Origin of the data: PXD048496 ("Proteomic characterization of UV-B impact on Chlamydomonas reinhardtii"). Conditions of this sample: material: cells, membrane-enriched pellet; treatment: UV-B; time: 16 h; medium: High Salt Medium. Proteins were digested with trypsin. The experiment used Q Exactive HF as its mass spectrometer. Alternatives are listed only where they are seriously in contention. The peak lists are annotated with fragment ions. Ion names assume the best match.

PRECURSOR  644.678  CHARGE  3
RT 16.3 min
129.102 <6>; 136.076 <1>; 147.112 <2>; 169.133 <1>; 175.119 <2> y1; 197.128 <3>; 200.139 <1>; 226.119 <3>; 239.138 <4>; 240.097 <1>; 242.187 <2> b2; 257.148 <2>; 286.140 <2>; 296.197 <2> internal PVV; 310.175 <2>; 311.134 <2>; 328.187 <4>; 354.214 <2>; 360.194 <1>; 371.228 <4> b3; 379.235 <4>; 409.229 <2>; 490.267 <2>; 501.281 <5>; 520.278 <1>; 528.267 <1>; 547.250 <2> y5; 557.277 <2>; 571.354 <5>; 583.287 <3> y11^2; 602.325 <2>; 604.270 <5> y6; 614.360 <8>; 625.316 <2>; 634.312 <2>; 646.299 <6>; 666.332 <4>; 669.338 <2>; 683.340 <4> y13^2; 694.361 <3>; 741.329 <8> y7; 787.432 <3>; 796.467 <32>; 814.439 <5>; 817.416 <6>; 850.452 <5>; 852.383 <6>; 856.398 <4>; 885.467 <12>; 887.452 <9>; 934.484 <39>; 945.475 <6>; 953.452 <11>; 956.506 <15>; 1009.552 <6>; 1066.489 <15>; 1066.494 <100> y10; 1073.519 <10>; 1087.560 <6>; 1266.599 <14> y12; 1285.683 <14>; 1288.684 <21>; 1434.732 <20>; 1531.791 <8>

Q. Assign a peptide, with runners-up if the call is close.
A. LKEPVVTVPVEHGGEEGR
Assignment confidence: 99%

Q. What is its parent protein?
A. glutamate-5-semialdehyde dehydrogenase (CHLRE_03g146527v5, A0A2K3DVH9), residues 87 to 104.